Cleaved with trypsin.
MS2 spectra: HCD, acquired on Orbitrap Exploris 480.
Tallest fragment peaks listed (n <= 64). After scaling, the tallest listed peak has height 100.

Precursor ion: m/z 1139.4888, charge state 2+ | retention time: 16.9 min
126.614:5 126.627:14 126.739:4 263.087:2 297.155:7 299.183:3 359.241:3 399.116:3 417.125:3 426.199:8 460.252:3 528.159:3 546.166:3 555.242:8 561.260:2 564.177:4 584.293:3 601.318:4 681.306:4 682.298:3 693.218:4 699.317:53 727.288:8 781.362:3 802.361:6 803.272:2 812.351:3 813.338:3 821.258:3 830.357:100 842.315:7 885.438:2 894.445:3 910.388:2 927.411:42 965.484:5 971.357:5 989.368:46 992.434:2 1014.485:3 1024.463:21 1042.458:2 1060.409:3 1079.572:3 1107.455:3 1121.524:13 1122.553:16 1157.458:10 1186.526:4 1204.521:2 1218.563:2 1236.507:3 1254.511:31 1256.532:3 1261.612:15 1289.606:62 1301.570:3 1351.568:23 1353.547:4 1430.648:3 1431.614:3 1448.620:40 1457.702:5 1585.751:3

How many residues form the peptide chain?
Number of residues: 22.

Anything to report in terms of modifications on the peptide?
No, there is none to report.

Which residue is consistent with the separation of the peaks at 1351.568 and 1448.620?
The spacing of 97.052 matches proline (P), whose residue mass is 97.053.

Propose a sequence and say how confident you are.
AARGNNDMPPPPAPAQEEGDDE
Confidence: 0.99

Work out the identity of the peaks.
- 263.087: y2+
- 297.155: PAQ internal
- 299.183: b3+
- 417.125: y4-H2O+
- 426.199: PAQE internal
- 460.252: PPPPA internal
- 546.166: y5-H2O+
- 555.242: PAQEE internal
- 561.260: b11++
- 564.177: y5+
- 584.293: b6+
- 681.306: b7-H2O+
- 693.218: y6+
- 699.317: b7+
- 802.361: a8+
- 803.272: y7-H2O+
- 812.351: b8-H2O+
- 813.338: b8-NH3+
- 830.357: b8+
- 910.388: b9-NH3+
- 927.411: b9+
- 971.357: y9-H2O+
- 989.368: y9+
- 1024.463: b10+
- 1060.409: y10+
- 1121.524: b11+
- 1157.458: y11+
- 1218.563: b12+
- 1236.507: y12-H2O+
- 1254.511: y12+
- 1261.612: a13+
- 1289.606: b13+
- 1351.568: y13+
- 1448.620: y14+
- 1457.702: b15+
- 1585.751: b16+